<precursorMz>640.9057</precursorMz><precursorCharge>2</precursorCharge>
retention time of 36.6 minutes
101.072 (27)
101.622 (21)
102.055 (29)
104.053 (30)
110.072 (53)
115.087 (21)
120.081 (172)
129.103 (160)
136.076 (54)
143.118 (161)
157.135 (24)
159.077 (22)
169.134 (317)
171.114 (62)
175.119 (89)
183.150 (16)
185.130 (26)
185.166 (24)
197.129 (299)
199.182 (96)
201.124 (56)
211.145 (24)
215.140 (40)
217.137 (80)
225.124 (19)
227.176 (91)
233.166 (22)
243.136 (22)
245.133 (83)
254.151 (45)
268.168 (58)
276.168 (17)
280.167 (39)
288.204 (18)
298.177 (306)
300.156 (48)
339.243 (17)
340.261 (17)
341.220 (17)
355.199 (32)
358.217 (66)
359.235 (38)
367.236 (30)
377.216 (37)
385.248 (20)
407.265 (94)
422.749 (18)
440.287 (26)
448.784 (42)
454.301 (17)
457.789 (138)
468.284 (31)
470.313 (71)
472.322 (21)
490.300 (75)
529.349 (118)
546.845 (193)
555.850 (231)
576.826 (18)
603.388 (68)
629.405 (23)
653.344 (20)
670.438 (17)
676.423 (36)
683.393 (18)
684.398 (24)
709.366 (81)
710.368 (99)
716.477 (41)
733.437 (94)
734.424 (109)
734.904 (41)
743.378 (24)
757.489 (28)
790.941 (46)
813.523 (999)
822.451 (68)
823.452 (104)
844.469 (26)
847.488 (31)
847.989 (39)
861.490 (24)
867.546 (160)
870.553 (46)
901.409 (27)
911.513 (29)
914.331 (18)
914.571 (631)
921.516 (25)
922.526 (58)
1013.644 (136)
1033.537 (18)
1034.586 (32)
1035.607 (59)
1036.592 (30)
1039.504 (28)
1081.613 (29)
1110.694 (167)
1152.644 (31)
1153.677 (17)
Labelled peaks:
- y1, 175.119
- y2, 276.168
- y3, 377.216
- y4, 490.300
- y5, 603.388
- y6, 716.477
- y7, 813.523
- y7^2, 407.265
- y8, 914.571
- y8^2, 457.789
- y9, 1013.644
- y10, 1110.694
- y10^2, 555.850
- b2, 171.114
- b3, 268.168
- b4, 367.236
- b5, 468.284
- y8-H2O^2, 448.784
- y10-H2O^2, 546.845
- a2, 143.118
- a4, 339.243
- a5, 440.287
- internal PV-CO, 169.134
- internal LP-CO, 183.150
- internal PV, 197.129
- internal LL-CO, 199.182
- internal VT, 201.124
- internal LP, 211.145
- internal LT, 215.140
- internal LL, 227.176
- internal PVT-H2O, 280.167
- internal PVT, 298.177
- internal LLL, 340.261
Sequence: GLPVTPLLLTTR
ID confidence: secure
Modified residues: none
Calculated monoisotopic mass: 1279.7864 Da
Error: +8.2 ppm
Explained intensity: 61%
Protein's organism: Nitratidesulfovibrio vulgaris
Measured neutral mass: 1279.797 Da
Residues the ladder does not order: G1-L2
Further peaks fit a co-eluting peptide: MILVIGYGSLGR, 2+, precursor 639.87. Ions: b2 245.133, b3 358.217, y7 709.366, y8 822.451, y9 921.516

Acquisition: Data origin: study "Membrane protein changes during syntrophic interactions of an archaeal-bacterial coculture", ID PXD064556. The study's record names Nitratidesulfovibrio vulgaris str. Hildenborough and Methanococcus maripaludis S2. Digestion: trypsin. Instrument: Orbitrap Exploris 480 (fragmentation by HCD).